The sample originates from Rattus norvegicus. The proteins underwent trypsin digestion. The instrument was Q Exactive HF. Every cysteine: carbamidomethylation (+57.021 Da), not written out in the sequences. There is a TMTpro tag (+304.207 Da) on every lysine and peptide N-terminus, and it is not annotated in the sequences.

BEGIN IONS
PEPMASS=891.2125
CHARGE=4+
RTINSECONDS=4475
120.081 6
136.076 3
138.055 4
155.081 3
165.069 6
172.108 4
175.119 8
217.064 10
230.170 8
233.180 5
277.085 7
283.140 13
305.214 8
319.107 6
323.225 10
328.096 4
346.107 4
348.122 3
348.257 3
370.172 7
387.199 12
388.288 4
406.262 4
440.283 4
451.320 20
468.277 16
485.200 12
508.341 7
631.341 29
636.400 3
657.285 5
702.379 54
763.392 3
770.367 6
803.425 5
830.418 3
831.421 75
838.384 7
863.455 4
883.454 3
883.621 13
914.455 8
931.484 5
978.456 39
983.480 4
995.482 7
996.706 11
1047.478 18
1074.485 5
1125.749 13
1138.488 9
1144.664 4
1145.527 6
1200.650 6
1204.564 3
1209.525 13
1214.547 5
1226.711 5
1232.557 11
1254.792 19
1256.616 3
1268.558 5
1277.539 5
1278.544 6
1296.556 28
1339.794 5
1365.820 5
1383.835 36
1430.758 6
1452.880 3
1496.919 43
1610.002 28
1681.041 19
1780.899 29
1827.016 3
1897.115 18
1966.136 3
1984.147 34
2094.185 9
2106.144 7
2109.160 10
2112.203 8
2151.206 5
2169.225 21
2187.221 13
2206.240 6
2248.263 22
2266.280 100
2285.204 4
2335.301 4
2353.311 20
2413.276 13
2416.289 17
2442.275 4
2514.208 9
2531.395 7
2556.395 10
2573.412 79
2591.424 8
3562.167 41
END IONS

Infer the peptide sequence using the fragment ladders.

At charge 4+, a precursor m/z of 891.2125 gives a neutral mass of 3560.821 Da.

In the y series, reading runs from the C-terminus and begins at water plus a proton (19.018):
y1 451.320: +432.302 = K(+304.21)
y2 883.621: +432.301 = K(+304.21)
y3 996.706: +113.085 = L/I
y4 1125.749: +129.043 = E
y5 1254.792: +129.043 = E
y6 1383.835: +129.043 = E
y7 1496.919: +113.084 = L/I
y8 1610.002: +113.083 = L/I
y9 1681.041: +71.039 = A
y11 1897.115: +216.074 = possibly D + T, or E + S (order not shown)
y12 1984.147: +87.032 = S
y13 2112.203: +128.056 = Q
y14 2169.225: +57.022 = G
y15 2266.280: +97.055 = P
y16 2353.311: +87.031 = S
Beyond the last y ion, up to the whole peptide (MH+): 1208.52 = a gap that this step does not resolve

The b ladder begins at 1.007 (a proton) and is read from the N-terminus:
b1 468.277: +467.270 = Y with the terminal +304.21
b2 631.341: +163.064 = Y
b3 702.379: +71.038 = A
b4 831.421: +129.042 = E
b5 978.456: +147.035 = M(+15.99)
b6 1138.488: +160.032 = C(+57.02)
b7 1209.525: +71.037 = A
b8 1296.556: +87.031 = S

From these steps alone: YYAEM[Oxidation]CASPGQS<216.074>ALLEEELKK. L stands for leucine or isoleucine, which have the same mass.

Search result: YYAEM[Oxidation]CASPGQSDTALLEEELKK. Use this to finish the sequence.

216.074: DT, 216.075 by calculation
Total: 3560.820 Da calculated, 3560.821 Da from the precursor.

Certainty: 99%
Fragment annotation: 451.320 y1 +K, 883.621 y2 +K, 996.706 y3 +L, 1125.749 y4 +E, 1254.792 y5 +E, 1383.835 y6 +E, 1496.919 y7 +L, 1610.002 y8 +L, 1681.041 y9 +A, 1897.115 y11 +DT, 1984.147 y12 +S, 2112.203 y13 +Q, 2169.225 y14 +G, 2266.280 y15 +P, 2353.311 y16 +S, 468.277 b1 +Y, 631.341 b2 +Y, 702.379 b3 +A, 831.421 b4 +E, 978.456 b5 +M[Oxidation], 1138.488 b6 +C, 1209.525 b7 +A, 1296.556 b8 +S, 1365.820 y6-H2O, 1966.136 y12-H2O, 2094.185 y13-H2O, 2151.206 y14-H2O, 2248.263 y15-H2O, 2335.301 y16-H2O, 914.455 b5-CH4SO, 1074.485 b6-CH4SO, 1145.527 b7-CH4SO, 1232.557 b8-CH4SO, 1278.544 b8-H2O, 440.283 a1, 803.425 a4, 1268.558 a8, 155.081 internal PG, 277.085 internal EM[Oxidation], 283.140 internal PGQ, 319.107 internal CAS, 348.122 internal AEM[Oxidation], 370.172 internal SPGQ, 485.200 internal PGQSD, 136.076 imm Y, 305.214 cleaved tag